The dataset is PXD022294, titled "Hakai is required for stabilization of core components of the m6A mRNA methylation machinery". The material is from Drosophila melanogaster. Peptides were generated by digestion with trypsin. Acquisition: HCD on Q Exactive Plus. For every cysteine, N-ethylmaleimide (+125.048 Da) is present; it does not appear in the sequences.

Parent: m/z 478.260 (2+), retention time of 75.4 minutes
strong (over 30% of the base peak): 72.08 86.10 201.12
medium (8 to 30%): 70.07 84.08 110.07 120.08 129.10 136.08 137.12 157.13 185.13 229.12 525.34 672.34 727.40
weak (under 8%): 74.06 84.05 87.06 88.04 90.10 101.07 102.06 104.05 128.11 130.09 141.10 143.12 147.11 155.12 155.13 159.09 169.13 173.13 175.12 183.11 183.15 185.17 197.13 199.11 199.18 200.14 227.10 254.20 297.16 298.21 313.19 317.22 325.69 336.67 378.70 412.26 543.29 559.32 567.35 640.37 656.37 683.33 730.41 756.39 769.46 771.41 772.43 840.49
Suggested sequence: DLSDLVQR[+10.0083]
Reliability: near certain, 99%
Formula: C33[13C]6H68N8[15N]4O15 | Monoisotopic mass: 954.5010 Da | Share of listed intensity explained: 51% | Cleavages seen: 7 of 7 | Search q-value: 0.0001 | Protein's organism: Drosophila melanogaster | Precursor neutral mass: 954.505 Da | Order not shown by the fragments: none
Fragment ions: 72.08 -> imm V, 84.05 -> imm Q-NH3, 86.10 -> imm L/I, 88.04 -> a1, 101.07 -> imm Q, 185.13 -> y1, 201.12 -> a2, 229.12 -> b2, 313.19 -> y2, 412.26 -> y3, 525.34 -> y4, 640.37 -> y5, 727.40 -> y6, 840.49 -> y7